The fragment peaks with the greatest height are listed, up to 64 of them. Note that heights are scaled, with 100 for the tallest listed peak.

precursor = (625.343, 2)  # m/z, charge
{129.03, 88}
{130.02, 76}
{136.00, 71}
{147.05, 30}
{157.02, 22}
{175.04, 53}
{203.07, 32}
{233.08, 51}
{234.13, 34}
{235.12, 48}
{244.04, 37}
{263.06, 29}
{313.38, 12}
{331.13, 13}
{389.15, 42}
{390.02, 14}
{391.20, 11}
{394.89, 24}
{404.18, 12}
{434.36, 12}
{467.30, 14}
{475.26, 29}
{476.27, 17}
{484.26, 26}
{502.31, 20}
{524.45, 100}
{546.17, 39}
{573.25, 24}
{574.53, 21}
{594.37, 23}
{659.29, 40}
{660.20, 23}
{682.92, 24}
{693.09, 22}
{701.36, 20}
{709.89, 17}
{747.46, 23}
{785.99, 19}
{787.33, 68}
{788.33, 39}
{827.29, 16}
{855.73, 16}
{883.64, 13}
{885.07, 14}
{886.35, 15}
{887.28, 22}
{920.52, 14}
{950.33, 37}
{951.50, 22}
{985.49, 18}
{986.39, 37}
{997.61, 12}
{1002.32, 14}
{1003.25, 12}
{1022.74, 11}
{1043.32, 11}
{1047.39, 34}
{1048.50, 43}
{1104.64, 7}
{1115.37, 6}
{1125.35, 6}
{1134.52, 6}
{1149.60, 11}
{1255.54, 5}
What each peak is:
y1 +K	147.05
y4 +GIS	404.18
y5 +A	475.26
y6 +A	546.17
y7 +I	659.29
y8 +Q	787.33
y9 +Y	950.33
y10 +P	1047.39
y10++	524.45
b2 +TT	203.07
y1-H2O	129.03
b5-H2O	573.25
b9-NH3	886.35
a2	175.04
imm(Y)	136.00
y8 iso1	788.33
y9 iso1	951.50
Proposed peptides:
1) TTPYQIAAGISK, probability 99%
Mods: none
Formula: C56H92N14O18
Share of listed intensity explained: 43%
Cleavages seen: 8 of 11
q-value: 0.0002
Species: Xenopus laevis
Measured neutral mass: 1248.671 Da
Residues the ladder does not order: G9-S11

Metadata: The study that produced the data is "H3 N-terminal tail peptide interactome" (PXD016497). The origin of the sample is Xenopus laevis. Sample conditions: material: egg extract; extract: biotinylated H3.3 N-terminal tail peptide pull-down, streptavidin beads. Protease: trypsin. MS instrument: Orbitrap Fusion | fragmentation: HCD. Fragments were measured at unit resolution, so match them within 0.5 m/z.